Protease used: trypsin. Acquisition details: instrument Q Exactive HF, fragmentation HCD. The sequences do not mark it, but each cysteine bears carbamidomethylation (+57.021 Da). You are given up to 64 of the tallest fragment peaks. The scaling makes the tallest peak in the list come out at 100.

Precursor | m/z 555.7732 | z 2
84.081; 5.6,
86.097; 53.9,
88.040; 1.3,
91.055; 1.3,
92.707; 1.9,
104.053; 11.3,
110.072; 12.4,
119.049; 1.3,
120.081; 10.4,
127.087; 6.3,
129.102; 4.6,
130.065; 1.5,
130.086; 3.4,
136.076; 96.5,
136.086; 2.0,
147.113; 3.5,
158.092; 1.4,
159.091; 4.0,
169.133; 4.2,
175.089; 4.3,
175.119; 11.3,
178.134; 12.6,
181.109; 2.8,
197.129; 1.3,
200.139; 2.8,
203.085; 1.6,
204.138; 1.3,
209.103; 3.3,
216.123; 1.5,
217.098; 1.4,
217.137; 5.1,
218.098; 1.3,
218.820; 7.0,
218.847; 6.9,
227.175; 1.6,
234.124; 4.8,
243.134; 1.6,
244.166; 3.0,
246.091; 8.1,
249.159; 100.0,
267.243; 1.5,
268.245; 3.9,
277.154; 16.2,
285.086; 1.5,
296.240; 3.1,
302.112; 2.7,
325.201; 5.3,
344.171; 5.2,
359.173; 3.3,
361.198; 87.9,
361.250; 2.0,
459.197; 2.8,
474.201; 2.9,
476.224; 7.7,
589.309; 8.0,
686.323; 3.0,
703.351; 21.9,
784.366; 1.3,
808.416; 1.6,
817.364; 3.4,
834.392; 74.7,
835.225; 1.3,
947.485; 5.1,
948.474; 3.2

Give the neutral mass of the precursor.
Taking the proton mass 1.00728 off the m/z and then multiplying by 2 gives 1109.532 Da.

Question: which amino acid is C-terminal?
Arginine, i.e. R.

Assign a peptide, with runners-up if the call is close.
YIMNIDWR (very high, 99%)

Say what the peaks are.
175.12 y_1, 361.20 y_2, 476.22 y_3, 589.31 y_4, 703.35 y_5, 834.39 y_6, 947.49 y_7, 277.15 b_2, 158.09 y_1-NH3, 344.17 y_2-NH3, 459.20 y_3-NH3, 686.32 y_5-NH3, 817.36 y_6-NH3, 249.16 a_2, 246.09 internal MN, 302.11 internal DW, 359.17 internal IMN, 474.20 internal MNID, 86.10 imm(L/I), 88.04 imm(D), 104.05 imm(M), 136.08 imm(Y), 159.09 imm(W)

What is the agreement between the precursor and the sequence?
The calculated m/z comes out at 555.7737, for an error of -0.9 ppm.

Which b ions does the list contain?
b2.

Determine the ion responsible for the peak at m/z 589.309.
That peak, m/z 589.309, is y_4: the last 4 residues (IDWR), charge 1+.